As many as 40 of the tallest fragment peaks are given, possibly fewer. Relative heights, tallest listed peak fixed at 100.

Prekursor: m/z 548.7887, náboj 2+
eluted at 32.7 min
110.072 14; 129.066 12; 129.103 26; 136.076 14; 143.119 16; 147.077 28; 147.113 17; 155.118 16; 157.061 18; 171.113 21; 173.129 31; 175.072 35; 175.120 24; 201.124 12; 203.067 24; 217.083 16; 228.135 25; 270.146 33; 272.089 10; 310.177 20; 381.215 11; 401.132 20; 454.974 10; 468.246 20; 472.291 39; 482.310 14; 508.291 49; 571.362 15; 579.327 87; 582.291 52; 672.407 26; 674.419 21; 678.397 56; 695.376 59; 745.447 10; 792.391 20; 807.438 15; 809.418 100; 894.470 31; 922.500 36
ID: SSLNLNSAYK
Certainty: confident
Monoisotopic mass: 1095.5560 Da
Mass error: +6.2 ppm
Bonds covered: 8 of 9
Protein: Nocturnin (NOCT, Q9UK39)
Residues: 340-349
Observed mass: 1095.563 Da
Matched peaks: 147.11 = y1 | 310.18 = y2 | 381.22 = y3 | 468.25 = y4 | 582.29 = y5 | 695.38 = y6 | 809.42 = y7 | 922.50 = y8 | 175.07 = b2 | 129.10 = y1-H2O | 792.39 = y7-NH3 | 157.06 = b2-H2O | 270.15 = b3-H2O | 147.08 = a2 | 173.13 = int SL-CO | 201.12 = int SL | 228.14 = int LN | 136.08 = Imm-Y

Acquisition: The sample derives from Homo sapiens. Ions fragmented via HCD.